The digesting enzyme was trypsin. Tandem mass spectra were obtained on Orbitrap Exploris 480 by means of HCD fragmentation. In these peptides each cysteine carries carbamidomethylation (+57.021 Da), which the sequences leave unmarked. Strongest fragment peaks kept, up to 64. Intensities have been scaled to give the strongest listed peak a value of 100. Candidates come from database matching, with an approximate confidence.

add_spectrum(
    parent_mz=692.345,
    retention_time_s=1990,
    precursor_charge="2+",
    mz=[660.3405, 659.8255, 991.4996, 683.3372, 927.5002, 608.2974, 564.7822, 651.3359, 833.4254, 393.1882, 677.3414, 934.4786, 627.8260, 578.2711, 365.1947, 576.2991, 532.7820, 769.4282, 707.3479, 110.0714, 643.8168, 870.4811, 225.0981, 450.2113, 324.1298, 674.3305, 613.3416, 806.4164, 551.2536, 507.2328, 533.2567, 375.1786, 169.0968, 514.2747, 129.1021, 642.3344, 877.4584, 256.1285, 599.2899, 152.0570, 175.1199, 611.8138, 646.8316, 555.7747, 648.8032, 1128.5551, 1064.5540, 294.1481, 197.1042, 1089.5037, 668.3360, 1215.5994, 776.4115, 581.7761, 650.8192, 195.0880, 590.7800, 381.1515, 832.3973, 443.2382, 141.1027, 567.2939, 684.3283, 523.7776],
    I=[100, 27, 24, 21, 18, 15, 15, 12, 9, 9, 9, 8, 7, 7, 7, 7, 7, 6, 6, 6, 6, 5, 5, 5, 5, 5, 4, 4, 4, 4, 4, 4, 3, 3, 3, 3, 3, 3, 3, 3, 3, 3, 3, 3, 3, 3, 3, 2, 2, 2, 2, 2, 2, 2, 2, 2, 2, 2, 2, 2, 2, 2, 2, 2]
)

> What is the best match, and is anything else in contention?
PASHGTGVVAGGAM[Oxidation]R
Match confidence: 99%

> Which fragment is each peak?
{"110.0714": "Imm-H", "141.1027": "a2+", "169.0968": "b2+", "175.1199": "y1+", "195.0880": "HG internal", "197.1042": "SH-CO internal", "225.0981": "SH internal", "256.1285": "b3+", "365.1947": "a4+", "375.1786": "b4-H2O+", "393.1882": "b4+", "443.2382": "y5-CH4SO+", "450.2113": "b5+", "507.2328": "y5+", "514.2747": "y6-CH4SO+", "532.7820": "y12-CH4SO++", "533.2567": "b6-H2O+", "551.2536": "b6+", "555.7747": "y12-H2O++", "564.7822": "y12++", "576.2991": "y13-CH4SO++", "578.2711": "y6+", "599.2899": "y13-H2O++", "608.2974": "y13++", "611.8138": "y14-CH4SO++", "613.3416": "y7-CH4SO+", "643.8168": "y14++", "660.3405": "parent-CH4SO++", "677.3414": "y7+", "683.3372": "parent-H2O++", "707.3479": "b8+", "769.4282": "y9-CH4SO+", "776.4115": "y8+", "806.4164": "b9+", "833.4254": "y9+", "870.4811": "y10-CH4SO+", "877.4584": "b10+", "927.5002": "y11-CH4SO+", "934.4786": "b11+", "991.4996": "b12+", "1064.5540": "y12-CH4SO+", "1128.5551": "y12+", "1215.5994": "y13+"}

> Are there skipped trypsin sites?
None were missed.

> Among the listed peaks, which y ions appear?
y1, y5, y6, y7, y8, y9, y12, y13 and y14.

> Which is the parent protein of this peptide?
Small ribosomal subunit protein uS5 (rpsE, Q8A493, Bacteroides thetaiotaomicron), residues 103 to 117 (other genes whose proteins hold it: 2).